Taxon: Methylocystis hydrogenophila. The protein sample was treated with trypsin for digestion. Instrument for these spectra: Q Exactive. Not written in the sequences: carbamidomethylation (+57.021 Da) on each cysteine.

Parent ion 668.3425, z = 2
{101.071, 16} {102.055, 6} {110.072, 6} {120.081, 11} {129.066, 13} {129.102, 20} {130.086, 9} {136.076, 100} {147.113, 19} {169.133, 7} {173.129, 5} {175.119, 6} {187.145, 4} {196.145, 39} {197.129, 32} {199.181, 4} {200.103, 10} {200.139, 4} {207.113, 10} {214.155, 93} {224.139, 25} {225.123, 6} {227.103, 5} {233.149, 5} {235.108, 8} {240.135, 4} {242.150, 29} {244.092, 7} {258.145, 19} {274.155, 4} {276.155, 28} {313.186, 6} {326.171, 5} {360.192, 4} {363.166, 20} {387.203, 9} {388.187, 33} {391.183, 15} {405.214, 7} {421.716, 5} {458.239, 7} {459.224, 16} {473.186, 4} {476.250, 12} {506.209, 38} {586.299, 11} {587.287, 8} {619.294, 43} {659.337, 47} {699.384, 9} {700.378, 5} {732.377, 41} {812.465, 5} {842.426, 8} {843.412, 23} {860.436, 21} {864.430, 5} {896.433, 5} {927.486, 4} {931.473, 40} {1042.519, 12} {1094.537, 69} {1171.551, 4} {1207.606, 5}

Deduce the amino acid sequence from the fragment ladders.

The precursor sits at m/z 668.3425 with charge 2+, so the neutral mass is 1334.670 Da.

We read the y series from the C-terminus, starting from water plus a proton (19.018):
y1 147.113: +128.095 = K
y2 276.155: +129.042 = E
y3 391.183: +115.028 = D
y4 506.209: +115.026 = D
y5 619.294: +113.085 = L/I
y6 732.377: +113.083 = L/I
y7 860.436: +128.059 = Q
y8 931.473: +71.037 = A
y9 1094.537: +163.064 = Y
Mass difference, last y ion to MH+: 241.14 = possibly L/I + Q (order not shown)

b ions, from the N-terminus, starting at a proton (1.007):
b2 242.150: +241.143 = possibly L/I + Q (order not shown)
b3 405.214: +163.064 = Y
b4 476.250: +71.036 = A

Reading, N- to C-terminus: [241.143 Da]YAQLLDDEK (unresolved stretches are given as masses). Mass does not tell L from I, so L stands for either.

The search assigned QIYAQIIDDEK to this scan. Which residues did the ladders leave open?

QI accounts for the 241.143 gap (calc. 241.143).
Its calculated mass is 1334.672 Da, and the precursor gives 1334.670.

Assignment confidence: near certain
Marked peaks: {"101.071": "a1", "102.055": "Imm-E", "129.102": "y1-H2O", "130.086": "y1-NH3", "136.076": "Imm-Y", "147.113": "y1", "200.103": "internal AQ", "207.113": "internal YA-CO", "214.155": "a2", "224.139": "b2-H2O", "225.123": "b2-NH3", "235.108": "internal YA", "242.150": "b2", "258.145": "y2-H2O", "276.155": "y2", "313.186": "internal AQI", "363.166": "internal YAQ", "387.203": "b3-H2O", "388.187": "b3-NH3", "391.183": "y3", "405.214": "b3", "421.716": "y7-H2O++", "458.239": "b4-H2O", "459.224": "b4-NH3", "473.186": "internal IDDE", "476.250": "b4", "506.209": "y4", "586.299": "b5-H2O", "587.287": "b5-NH3", "619.294": "y5", "659.337": "p-H2O++", "699.384": "b6-H2O", "732.377": "y6", "812.465": "b7-H2O", "842.426": "y7-H2O", "843.412": "y7-NH3", "860.436": "y7", "927.486": "b8-H2O", "931.473": "y8", "1042.519": "b9-H2O", "1094.537": "y9"}